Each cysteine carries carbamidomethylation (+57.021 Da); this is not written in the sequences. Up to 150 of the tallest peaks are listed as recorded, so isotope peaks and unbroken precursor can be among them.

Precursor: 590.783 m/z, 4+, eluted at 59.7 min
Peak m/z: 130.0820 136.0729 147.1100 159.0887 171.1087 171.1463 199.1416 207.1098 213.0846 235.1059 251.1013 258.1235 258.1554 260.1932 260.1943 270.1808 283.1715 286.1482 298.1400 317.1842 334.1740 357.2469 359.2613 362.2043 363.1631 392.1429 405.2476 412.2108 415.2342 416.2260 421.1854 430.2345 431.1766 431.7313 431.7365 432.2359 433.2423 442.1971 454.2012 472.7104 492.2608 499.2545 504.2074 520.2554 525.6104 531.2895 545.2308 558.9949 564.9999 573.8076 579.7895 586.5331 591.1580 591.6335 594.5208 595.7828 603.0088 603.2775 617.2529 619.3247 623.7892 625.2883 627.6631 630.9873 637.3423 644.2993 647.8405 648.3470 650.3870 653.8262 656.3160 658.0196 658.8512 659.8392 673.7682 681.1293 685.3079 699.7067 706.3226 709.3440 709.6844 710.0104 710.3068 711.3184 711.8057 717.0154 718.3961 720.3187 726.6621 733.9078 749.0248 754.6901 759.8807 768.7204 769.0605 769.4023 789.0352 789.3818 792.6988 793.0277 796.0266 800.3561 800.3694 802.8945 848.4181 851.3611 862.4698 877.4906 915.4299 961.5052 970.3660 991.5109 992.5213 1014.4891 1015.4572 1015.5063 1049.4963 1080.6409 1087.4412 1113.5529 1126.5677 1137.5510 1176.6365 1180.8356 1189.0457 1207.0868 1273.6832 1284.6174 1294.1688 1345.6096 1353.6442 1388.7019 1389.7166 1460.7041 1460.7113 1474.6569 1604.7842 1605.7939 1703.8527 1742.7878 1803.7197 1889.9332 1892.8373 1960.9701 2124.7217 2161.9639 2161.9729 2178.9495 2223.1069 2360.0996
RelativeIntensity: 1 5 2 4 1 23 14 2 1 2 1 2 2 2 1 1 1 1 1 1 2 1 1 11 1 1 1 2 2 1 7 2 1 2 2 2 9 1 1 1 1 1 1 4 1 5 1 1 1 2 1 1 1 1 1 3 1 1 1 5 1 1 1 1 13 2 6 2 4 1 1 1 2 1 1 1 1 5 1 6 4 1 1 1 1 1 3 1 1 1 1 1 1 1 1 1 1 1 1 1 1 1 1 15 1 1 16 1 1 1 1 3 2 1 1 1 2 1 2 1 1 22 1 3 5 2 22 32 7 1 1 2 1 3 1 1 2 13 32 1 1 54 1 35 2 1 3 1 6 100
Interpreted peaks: 147.1100 = y1 +K | 260.1943 = y2 +I | 359.2613 = y3 +V | 650.3870 = y5 +YQ | 862.4698 = y7 +PD | 431.7365 = y7^2 | 991.5109 = y8 +E | 1176.6365 = y10 +GK | 1273.6832 = y11 +P | 637.3423 = y11^2 | 1388.7019 = y12 +D | 2161.9729 = y18 | 199.1416 = b2 +VV | 362.2043 = b3 +Y | 433.2423 = b4 +A | 619.3247 = b5 +W | 718.3961 = b6 +V | 1087.4412 = b9 +SE(ca)D | 685.3079 = b12^2 +PGK | 317.1842 = y5-NH3^2 | 415.2342 = b4-H2O | 171.1463 = a2 | 405.2476 = a4 | 586.5331 = prec-NH3^4 | 2360.0996 = prec | 334.1740 = internal-VYA | 421.1854 = internal-YAW | 504.2074 = internal-PDYQ | 520.2554 = internal-VYAW | 603.2775 = internal-PDYQV | 136.0729 = immonium Y | 159.0887 = immonium W | 432.2359 = y7^2 iso1 | 992.5213 = y8 iso1 | 1389.7166 = y12 iso1
Best match: VVYAWVSEDPGKEPDYQVIK with a calcium ion in place of two protons (+37.947 Da) (unlocalised)
Conf.: 0.90
Source protein: Peroxiredoxin (CPM_0883, A0A1N5UCL2) | Organism: Cuniculiplasma divulgatum | Measured neutral mass: 2359.103 Da

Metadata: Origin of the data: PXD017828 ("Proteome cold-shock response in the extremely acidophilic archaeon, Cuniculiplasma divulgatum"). Species of origin: Cuniculiplasma divulgatum. Peptides were produced with trypsin as the protease.